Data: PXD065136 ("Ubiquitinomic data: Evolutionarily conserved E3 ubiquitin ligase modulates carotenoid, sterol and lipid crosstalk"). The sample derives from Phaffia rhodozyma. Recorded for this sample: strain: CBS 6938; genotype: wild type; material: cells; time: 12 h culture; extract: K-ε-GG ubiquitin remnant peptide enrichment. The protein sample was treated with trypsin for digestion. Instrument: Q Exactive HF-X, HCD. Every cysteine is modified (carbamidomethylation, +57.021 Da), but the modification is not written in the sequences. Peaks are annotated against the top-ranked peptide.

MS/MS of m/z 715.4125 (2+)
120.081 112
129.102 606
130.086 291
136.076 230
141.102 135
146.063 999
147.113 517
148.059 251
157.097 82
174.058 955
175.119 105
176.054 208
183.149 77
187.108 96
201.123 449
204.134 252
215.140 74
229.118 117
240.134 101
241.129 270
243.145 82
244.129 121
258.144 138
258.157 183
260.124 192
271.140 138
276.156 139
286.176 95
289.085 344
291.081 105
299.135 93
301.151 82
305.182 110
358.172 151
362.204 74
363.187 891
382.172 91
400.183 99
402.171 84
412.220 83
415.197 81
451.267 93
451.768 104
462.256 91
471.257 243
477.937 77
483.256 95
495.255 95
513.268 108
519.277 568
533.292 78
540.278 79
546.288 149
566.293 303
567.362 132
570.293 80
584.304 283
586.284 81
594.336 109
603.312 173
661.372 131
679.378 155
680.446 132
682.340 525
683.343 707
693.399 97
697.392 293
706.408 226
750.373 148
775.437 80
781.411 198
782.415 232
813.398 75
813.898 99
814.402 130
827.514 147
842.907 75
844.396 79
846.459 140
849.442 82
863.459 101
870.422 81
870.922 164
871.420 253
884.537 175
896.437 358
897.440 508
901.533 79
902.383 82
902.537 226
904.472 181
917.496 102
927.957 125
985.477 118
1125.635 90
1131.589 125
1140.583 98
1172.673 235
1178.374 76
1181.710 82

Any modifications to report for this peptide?
None.

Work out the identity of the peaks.
y1 +K (147.113); y2 +G (204.134); y3 +T (305.182); y4 +G (362.204); y6 +PS (546.288); y7 +G (603.312); y8 +F (750.373); y9 +L (863.459); y12 +PLV (1172.673); b2 +TR (258.157); b5 +PLV (567.362); b6 +L (680.446); b7 +F (827.514); b8 +G (884.537); b11 +PSG (1125.635); y1-H2O (129.102); y1-NH3 (130.086); y2-NH3 (187.108); y7-NH3 (586.284); b2-NH3 (241.129); b4-NH3 (451.267); parent-H2O^2 (706.408); Imm-F (120.081)

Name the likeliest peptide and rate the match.
TRPLVLFGPSGTGK [almost certain]

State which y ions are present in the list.
y1, y2, y3, y4, y6, y7, y8, y9 and y12.